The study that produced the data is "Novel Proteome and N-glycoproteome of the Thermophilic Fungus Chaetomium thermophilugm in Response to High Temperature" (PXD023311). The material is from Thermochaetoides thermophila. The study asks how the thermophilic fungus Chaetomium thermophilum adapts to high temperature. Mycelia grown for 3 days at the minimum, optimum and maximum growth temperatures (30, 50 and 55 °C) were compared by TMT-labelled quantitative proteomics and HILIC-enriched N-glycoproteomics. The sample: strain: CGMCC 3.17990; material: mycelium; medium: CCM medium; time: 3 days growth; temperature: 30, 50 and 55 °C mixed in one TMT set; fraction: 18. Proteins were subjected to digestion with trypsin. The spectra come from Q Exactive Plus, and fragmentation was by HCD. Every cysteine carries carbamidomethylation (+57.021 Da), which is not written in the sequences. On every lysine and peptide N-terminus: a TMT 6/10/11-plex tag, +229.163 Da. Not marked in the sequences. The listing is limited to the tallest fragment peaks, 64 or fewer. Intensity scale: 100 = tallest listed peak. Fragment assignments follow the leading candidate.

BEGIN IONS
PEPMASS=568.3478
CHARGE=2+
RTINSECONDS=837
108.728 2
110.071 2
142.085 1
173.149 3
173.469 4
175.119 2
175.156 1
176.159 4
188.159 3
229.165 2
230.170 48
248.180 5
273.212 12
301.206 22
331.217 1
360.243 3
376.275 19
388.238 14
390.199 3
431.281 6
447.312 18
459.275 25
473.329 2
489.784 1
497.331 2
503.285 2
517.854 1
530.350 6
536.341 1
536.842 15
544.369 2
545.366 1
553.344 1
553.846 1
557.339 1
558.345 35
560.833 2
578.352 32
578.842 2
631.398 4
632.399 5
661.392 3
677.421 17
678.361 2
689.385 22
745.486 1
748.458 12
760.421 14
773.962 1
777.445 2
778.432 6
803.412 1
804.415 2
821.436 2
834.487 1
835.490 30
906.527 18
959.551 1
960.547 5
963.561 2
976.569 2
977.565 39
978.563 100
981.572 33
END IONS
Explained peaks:
y1 376.275
y2 447.312
y3 578.352
y4 677.421
y5 748.458
y6 835.490
b1 301.206
b2 388.238
b3 459.275
b4 558.345
b5 689.385
b6 760.421
a1 273.212
a2 360.243
a3 431.281
a4 530.350
a5 661.392
tag ion 230.170
Leading candidate: ASAVMAK, confident
Mods: only the fixed ones; Molecular formula: C44[13C]8H92N10[15N]2O13S; Theoretical neutral mass: 1134.6837 Da; Error: -2.3 ppm; Bonds covered: 6 of 6; Source protein: thioredoxin-disulfide reductase (NADPH) (CTHT_0059240, G0SD78); Residues: 552-558; Observed mass: 1134.681 Da